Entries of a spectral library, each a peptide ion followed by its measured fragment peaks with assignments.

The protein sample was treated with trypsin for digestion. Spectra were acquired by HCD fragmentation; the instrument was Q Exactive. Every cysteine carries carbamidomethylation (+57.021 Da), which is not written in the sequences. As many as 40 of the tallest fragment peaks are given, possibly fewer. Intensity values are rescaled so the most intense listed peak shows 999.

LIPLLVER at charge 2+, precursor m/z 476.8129
70.066,609 = imm P
72.081,114 = imm V
80.717,16
84.081,30
86.097,999 = imm L/I
88.040,20
120.081,29
127.086,40
129.102,40
130.086,20
136.075,75
142.086,39
143.118,38
147.113,58
169.097,30
175.119,139 = y1
183.149,438 = IP-CO internal
185.164,17
187.107,559
199.180,492 = a2
211.144,224 = IP internal
215.102,102
227.175,99 = b2
260.196,50
287.134,20 = y2-NH3
304.161,22 = y2
316.149,34
324.227,67 = b3
363.728,383 = y6²⁺
366.129,54
403.229,98 = y3
423.259,26
451.217,27
479.213,32
516.313,374 = y4
538.286,21
625.318,83
629.396,173 = y5
726.449,372 = y6
738.401,81
How sure: near certain, 99%

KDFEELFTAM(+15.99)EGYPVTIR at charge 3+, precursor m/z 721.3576
169.134,102 = PV-CO internal
175.119,162 = y1
187.144,41 = TI-CO internal
197.128,61 = PV internal
215.139,55 = TI internal
219.080,55 = AM(+15.99) internal
226.119,52 = b2-H2O
231.112,61 = FT-H2O internal
235.108,43
244.129,51 = b2
249.123,37 = FT internal
259.074,45 = M(+15.99)E-H2O internal
277.085,126 = M(+15.99)E internal
288.203,48 = y2
293.190,182 = y5²⁺
298.176,48 = PVT internal
334.107,71 = M(+15.99)EG internal
389.251,147 = y3
391.197,36 = b3
488.319,89 = y4
496.740,44 = b8-H2O²⁺
518.262,37
521.188,39 = DFEE internal
532.261,46 = b9-H2O²⁺
568.345,58 = y5-NH3
585.372,999 = y5
624.309,40
649.282,72 = b5
748.435,156 = y6
762.367,171 = b6
805.457,434 = y7
820.432,110
909.436,120 = b7
934.500,294 = y8
992.473,96 = b8-H2O
1010.483,71 = b8
1017.538,98 = y9-CH4SO
1063.513,60 = b9-H2O
1081.527,188 = b9
1088.572,45 = y10-CH4SO
How sure: near certain, 99%

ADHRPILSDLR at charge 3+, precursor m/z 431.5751
110.072,350 = imm H
120.081,85
128.095,81
129.102,100
136.076,81
141.066,148
143.118,96
147.113,94
157.133,400
159.076,97 = a2
173.128,112
175.119,377 = y1
183.149,72
185.128,114
187.071,72 = b2
189.087,242
193.097,204
197.128,146
201.123,85
204.134,108
214.119,82
215.139,182
217.082,111
238.658,95
288.203,999 = y2
331.690,162
345.687,82 = b6²⁺
369.552,126 = y9³⁺
410.227,72
419.189,125
472.287,71
490.261,156 = y4
513.241,99
553.825,176 = y9²⁺
601.341,72
603.345,86 = y5
619.304,192
646.376,156
678.287,295
819.446,85
How sure: near certain, 99%